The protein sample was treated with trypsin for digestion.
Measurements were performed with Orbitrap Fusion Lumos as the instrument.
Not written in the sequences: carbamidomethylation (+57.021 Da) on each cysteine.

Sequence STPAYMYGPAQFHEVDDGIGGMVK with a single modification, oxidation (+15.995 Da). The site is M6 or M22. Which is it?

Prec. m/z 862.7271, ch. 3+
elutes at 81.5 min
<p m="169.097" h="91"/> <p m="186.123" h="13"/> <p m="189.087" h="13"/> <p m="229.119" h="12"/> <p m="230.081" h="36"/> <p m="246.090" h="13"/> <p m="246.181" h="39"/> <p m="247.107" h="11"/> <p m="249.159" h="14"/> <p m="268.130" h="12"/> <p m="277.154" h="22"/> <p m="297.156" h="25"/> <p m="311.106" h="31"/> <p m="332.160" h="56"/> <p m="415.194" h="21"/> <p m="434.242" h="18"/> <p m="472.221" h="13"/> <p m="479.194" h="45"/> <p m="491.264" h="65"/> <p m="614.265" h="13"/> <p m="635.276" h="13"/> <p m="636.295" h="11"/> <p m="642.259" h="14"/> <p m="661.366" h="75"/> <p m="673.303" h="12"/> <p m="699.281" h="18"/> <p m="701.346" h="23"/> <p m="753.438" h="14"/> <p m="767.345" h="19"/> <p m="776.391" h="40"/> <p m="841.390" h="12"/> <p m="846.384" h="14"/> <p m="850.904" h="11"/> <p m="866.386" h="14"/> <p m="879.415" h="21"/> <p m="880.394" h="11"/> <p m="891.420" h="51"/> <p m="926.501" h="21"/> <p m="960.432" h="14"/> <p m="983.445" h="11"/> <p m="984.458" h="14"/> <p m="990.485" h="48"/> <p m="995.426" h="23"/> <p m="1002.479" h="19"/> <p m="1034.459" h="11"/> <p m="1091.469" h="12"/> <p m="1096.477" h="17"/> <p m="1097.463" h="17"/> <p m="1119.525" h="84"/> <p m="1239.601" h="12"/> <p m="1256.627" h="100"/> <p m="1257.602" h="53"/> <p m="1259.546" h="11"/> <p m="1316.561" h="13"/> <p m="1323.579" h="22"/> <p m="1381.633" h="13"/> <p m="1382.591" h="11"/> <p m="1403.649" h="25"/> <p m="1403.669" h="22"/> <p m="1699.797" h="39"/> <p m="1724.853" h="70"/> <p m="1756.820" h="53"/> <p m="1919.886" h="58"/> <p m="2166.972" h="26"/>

Modification site M6, peptide STPAYM[Oxidation]YGPAQFHEVDDGIGGMVK. Judged by y5 at 491.264, y7 at 661.366 and y11 at 1119.525, the fit is to M6 and not to M22.

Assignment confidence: firm
Interpreted peaks: 1119.525 is y11, 661.366 is y7, 491.264 is y5, 1919.886 is y18, 332.160 is PAY internal, 1756.820 is y17, 891.420 is y9, 990.485 is y10, 479.194 is PAYM[Oxidation] internal, 776.391 is y8, 1699.797 is y16, 246.181 is y2, 297.156 is PAQ internal, 1403.669 is y13, 699.281 is PAYM[Oxidation]YG internal, 434.242 is y4, 1096.477 is b21-18^2, 642.259 is PAYM[Oxidation]Y internal, 960.432 is y18^2, 246.090 is GGM internal, 189.087 is b2, 268.130 is b3-18, 841.390 is y16-18^2